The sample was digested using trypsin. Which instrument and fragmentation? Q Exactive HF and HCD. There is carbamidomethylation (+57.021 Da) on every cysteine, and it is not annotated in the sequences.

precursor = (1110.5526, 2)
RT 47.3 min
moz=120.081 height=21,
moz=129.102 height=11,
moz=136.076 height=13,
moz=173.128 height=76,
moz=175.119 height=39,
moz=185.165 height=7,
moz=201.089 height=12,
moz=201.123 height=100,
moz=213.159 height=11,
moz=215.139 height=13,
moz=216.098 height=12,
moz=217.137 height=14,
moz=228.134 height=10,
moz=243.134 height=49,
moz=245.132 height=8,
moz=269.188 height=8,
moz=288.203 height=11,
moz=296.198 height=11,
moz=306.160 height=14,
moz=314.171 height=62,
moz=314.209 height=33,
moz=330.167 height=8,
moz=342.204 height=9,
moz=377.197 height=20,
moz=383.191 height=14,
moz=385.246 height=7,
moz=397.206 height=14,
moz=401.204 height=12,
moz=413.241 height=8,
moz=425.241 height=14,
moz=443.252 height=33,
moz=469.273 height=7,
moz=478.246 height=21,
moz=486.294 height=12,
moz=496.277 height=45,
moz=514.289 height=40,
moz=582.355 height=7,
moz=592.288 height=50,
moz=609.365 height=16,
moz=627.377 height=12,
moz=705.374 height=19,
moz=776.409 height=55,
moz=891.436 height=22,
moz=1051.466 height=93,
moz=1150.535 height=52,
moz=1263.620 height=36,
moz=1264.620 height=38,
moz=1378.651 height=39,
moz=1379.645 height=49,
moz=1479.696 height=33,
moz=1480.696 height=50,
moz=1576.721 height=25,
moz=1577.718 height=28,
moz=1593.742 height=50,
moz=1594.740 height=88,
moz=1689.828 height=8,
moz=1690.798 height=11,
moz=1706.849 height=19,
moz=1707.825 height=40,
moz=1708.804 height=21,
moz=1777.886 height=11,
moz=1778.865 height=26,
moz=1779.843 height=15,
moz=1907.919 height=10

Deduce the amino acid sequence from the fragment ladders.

The neutral mass is 2219.091 Da for the 2+ precursor at m/z 1110.5526.

y ions: C-terminus first, starting mass water plus a proton (19.018):
y1 175.119: +156.101 = R
y2 306.160: +131.041 = M
y3 377.197: +71.037 = A
y4 478.246: +101.049 = T
y5 592.288: +114.042 = N
y6 705.374: +113.086 = L/I
y7 776.409: +71.035 = A
y8 891.436: +115.027 = D
y9 1051.466: +160.030 = C(+57.02)
y10 1150.535: +99.069 = V
y11 1263.620: +113.085 = L/I
y12 1378.651: +115.031 = D
y13 1479.696: +101.045 = T
y14 1593.742: +114.046 = N
MH+ - last y ion: 626.36 = a gap, not read here

b ions, from the N-terminus, starting at a proton (1.007):
b2 201.123: +200.116 = a gap consistent with L/I + S, or T + V
b3 314.209: +113.086 = L/I
b4 443.252: +129.043 = E
b5 514.289: +71.037 = A
b6 627.377: +113.088 = L/I

Result: [200.116 Da]LEALNTDLVCDALNTAMR, incomplete where a mass is shown. Each L may be isoleucine.

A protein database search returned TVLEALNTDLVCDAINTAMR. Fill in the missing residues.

200.116: TV, 200.116 by calculation
Total: 2219.093 Da calculated, 2219.091 Da from the precursor.

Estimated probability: 0.99
What each peak is: {"173.128": "a2", "175.119": "y1", "185.165": "internal-VL-CO", "201.089": "internal-EA", "201.123": "b2", "213.159": "internal-VL", "215.139": "internal-LE-CO", "216.098": "internal-NT", "228.134": "internal-LN", "243.134": "internal-LE", "296.198": "b3-H2O", "306.160": "y2", "314.171": "internal-LEA", "314.209": "b3", "330.167": "internal-TDL", "342.204": "internal-VLE", "377.197": "y3", "413.241": "internal-VLEA", "425.241": "b4-H2O", "443.252": "b4", "478.246": "y4", "486.294": "a5", "496.277": "b5-H2O", "514.289": "b5", "592.288": "y5", "609.365": "b6-H2O", "627.377": "b6", "705.374": "y6", "776.409": "y7", "891.436": "y8", "1051.466": "y9", "1150.535": "y10", "1263.620": "y11", "1264.620": "y11 M+1", "1378.651": "y12", "1379.645": "y12 M+1", "1479.696": "y13", "1480.696": "y13 M+1", "1576.721": "y14-NH3", "1577.718": "y14-NH3 M+1", "1593.742": "y14", "1594.740": "y14 M+1"}